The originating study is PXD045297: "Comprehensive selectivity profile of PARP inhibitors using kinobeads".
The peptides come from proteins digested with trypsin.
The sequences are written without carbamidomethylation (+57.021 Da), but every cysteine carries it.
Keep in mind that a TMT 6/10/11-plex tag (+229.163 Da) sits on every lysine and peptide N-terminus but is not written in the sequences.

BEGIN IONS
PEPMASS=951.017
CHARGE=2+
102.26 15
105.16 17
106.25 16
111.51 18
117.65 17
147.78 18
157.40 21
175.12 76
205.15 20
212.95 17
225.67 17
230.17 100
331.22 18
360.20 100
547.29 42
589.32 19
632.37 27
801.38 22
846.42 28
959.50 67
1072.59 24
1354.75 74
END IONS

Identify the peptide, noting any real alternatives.
TTDNANILLQIDNAR, secure

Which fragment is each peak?
y3+ = 360.20, tag ion = 230.17, y1+ = 175.12, y12+ = 1354.75, b7+ = 959.50, b3+ = 547.29, b6+ = 846.42, b8+ = 1072.59, b1+ = 331.22

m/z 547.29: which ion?
The peak at m/z 547.29 belongs to b3+, i.e. the first 3 residues (TTD), charge 1+.

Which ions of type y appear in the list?
y1, y3 and y12.

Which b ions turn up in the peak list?
b1, b3, b6, b7 and b8.